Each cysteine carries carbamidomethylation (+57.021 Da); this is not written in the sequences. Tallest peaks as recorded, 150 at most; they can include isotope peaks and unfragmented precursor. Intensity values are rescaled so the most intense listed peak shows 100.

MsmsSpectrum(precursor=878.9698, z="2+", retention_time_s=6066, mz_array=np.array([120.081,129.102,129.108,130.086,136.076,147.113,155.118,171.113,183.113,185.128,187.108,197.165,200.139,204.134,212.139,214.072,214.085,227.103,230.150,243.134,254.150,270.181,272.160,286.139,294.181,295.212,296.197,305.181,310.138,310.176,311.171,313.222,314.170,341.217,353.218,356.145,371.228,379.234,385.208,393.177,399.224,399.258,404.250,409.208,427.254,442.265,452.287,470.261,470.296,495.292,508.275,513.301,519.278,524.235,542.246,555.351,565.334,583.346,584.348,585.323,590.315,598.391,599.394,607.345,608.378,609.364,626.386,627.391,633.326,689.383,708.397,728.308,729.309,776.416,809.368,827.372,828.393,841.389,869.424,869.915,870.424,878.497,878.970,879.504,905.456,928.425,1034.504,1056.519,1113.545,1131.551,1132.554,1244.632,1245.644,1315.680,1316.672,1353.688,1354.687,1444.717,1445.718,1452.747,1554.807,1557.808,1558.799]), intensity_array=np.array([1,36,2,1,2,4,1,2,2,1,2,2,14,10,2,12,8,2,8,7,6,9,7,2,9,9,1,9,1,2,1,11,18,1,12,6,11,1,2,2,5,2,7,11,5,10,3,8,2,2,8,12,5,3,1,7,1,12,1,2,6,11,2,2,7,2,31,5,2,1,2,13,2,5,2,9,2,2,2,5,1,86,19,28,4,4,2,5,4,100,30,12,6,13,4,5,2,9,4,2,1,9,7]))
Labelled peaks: 171.113 internal VA, 183.113 b(2)-17, 185.128 internal AL, 187.108 y(2)-17, 200.139 b(2), 204.134 y(2), 212.139 internal TK-18, 227.103 internal PE, 230.150 internal TK, 243.134 internal LE, 286.139 internal VAD, 295.212 b(3)-18, 296.197 b(3)-17, 305.181 y(3), 313.222 b(3), 314.170 internal LEA, 353.218 internal KLE-18, 356.145 internal PEE, 371.228 internal KLE, 385.208 internal VADV, 404.250 y(4), 427.254 internal LEAL, 442.265 b(4), 495.292 b(5)-18, 513.301 b(5), 519.278 y(5), 542.246 internal PEESV, 590.315 y(6), 598.391 a(6), 599.394 a(6)+i, 608.378 b(6)-18, 609.364 b(6)-17, 626.386 b(6), 627.391 b(6)+i, 689.383 y(7), 776.416 y(8), 878.970 precursor^2, 905.456 y(9), 1034.504 y(10), 1113.545 y(11)-18, 1131.551 y(11), 1132.554 y(11)+i, 1244.632 y(12), 1245.644 y(12)+i, 1315.680 y(13), 1353.688 b(13), 1354.687 b(13)+i, 1444.717 y(14), 1445.718 y(14)+i, 1452.747 b(14), 1557.808 y(15), 1558.799 y(15)+i
Sequences that fit:
1. AKLEALPEESVADVTKG 0.99
Theoretical neutral mass: 1755.9254 Da; Precursor error: -0.2 ppm; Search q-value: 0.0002; Residues whose order the peaks leave open: A1-K2, K16-G17

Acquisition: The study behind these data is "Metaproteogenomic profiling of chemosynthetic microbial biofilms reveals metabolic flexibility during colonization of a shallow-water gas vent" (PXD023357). Metaproteogenomic study of filamentous chemosynthetic microbial biofilms at a shallow-water CO2/H2S gas vent, comparing a young biofilm (grown 4 days on glass slides) with an established filament community on rocks. One sample of each stage was analysed by label-free metaproteomics, with metagenomes used for protein identification. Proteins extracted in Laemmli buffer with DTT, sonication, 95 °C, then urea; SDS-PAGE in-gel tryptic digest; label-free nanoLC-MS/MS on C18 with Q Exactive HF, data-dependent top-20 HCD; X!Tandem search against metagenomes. Protein cleavage by trypsin.